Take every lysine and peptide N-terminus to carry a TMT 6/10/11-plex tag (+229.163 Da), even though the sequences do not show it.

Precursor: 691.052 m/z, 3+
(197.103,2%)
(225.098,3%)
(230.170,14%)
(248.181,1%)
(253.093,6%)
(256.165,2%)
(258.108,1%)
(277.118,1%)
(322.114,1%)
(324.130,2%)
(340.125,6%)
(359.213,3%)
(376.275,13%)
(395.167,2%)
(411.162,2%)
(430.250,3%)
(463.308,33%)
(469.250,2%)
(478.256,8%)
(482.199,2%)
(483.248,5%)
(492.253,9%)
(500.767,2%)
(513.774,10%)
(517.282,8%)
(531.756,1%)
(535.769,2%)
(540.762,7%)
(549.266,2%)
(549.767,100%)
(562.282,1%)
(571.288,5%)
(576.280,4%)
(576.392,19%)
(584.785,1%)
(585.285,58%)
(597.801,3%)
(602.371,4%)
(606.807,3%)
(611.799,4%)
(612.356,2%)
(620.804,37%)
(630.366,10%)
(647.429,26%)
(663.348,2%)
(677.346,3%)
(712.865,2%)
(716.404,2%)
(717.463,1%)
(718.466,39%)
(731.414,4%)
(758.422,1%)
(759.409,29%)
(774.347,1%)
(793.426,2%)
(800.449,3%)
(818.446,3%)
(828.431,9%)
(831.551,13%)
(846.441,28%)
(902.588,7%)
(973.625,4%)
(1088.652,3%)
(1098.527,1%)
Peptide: EASLESHDAAIAAISK
Certainty: 99%
PTMs: only the fixed ones; Monoisotopic mass: 2070.1363 Da; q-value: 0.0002; Protein match: V-type proton ATPase subunit S1 (VhaAC45, Q7JR49); Location: 144-159; Taxon: Drosophila melanogaster; Measured neutral mass: 2070.134 Da
Fragment ions:
(197.103,2%) internal SH-CO
(225.098,3%) internal SH
(230.170,14%) tag ion
(248.181,1%) ?
(253.093,6%) internal HD
(256.165,2%) internal AAI
(258.108,1%) internal DAA
(277.118,1%) ?
(322.114,1%) internal SHD-H2O
(324.130,2%) internal HDA
(340.125,6%) internal SHD
(359.213,3%) b1
(376.275,13%) y1
(395.167,2%) internal HDAA
(411.162,2%) internal SHDA
(430.250,3%) b2
(463.308,33%) y2
(469.250,2%) ?
(478.256,8%) ?
(482.199,2%) ?
(483.248,5%) b7-H2O 2+
(492.253,9%) b7 2+
(500.767,2%) ?
(513.774,10%) ?
(517.282,8%) b3
(531.756,1%) ?
(535.769,2%) ?
(540.762,7%) b8-H2O 2+
(549.266,2%) ?
(549.767,100%) b8 2+
(562.282,1%) ?
(571.288,5%) ?
(576.280,4%) b9-H2O 2+
(576.392,19%) y3
(584.785,1%) ?
(585.285,58%) b9 2+
(597.801,3%) ?
(602.371,4%) a4
(606.807,3%) ?
(611.799,4%) b10-H2O 2+
(612.356,2%) b4-H2O
(620.804,37%) b10 2+
(630.366,10%) b4
(647.429,26%) y4
(663.348,2%) ?
(677.346,3%) b11 2+
(712.865,2%) b12 2+
(716.404,2%) ?
(717.463,1%) ?
(718.466,39%) y5
(731.414,4%) a5
(758.422,1%) ?
(759.409,29%) b5
(774.347,1%) ?
(793.426,2%) ?
(800.449,3%) ?
(818.446,3%) a6
(828.431,9%) b6-H2O
(831.551,13%) y6
(846.441,28%) b6
(902.588,7%) y7
(973.625,4%) y8
(1088.652,3%) y9
(1098.527,1%) b8

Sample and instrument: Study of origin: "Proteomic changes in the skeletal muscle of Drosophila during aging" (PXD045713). Sample species: Drosophila melanogaster. The sample: run type: fraction series; strain: w1118; material: thorax (skeletal muscle), male; mixed conditions: age 1 week and 8 weeks; fraction: 10. Digestion protease: trypsin. Peptides were fragmented with HCD and the spectra were recorded on Orbitrap Fusion.